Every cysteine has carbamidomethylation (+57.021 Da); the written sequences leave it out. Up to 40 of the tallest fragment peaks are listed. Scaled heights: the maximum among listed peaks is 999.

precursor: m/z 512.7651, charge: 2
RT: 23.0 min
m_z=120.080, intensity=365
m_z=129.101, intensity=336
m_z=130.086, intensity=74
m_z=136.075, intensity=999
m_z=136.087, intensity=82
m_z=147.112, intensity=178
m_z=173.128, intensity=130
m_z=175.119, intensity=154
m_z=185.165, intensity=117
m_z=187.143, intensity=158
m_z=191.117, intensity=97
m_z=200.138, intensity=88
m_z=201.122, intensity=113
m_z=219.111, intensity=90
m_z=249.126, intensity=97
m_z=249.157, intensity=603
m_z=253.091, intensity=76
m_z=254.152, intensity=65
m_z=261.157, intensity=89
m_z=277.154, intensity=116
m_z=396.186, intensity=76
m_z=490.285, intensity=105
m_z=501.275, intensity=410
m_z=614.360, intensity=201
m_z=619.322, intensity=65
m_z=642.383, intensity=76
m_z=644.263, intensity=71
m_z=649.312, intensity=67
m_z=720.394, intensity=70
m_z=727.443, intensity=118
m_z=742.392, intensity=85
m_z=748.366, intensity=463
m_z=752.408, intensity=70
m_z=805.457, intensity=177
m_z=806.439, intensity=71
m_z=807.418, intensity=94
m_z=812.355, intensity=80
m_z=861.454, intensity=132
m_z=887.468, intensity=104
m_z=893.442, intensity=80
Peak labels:
ion	m/z
y1-18	129.10
y1-17	130.09
Y immonium	136.08
y1	147.11
a2	249.16
b2	277.15
y4	490.29
y5	619.32
y6	748.37
y7	861.45
Potential peptides:
1) YLEETIEK [99%]
Error: +3.1 ppm
Intensity explained: 46%
Bonds covered: 5 of 7
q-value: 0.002
Species: Caenorhabditis elegans
Neutral mass: 1023.516 Da

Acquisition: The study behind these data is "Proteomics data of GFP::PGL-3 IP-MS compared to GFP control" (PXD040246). Biological source: Caenorhabditis elegans. Experimental condition: material: embryos; treatment: heat stress (26 °C); extract: GFP-Trap immunoprecipitation. The sample was digested using trypsin. Mass spectrometer Orbitrap Exploris 480, fragmentation HCD.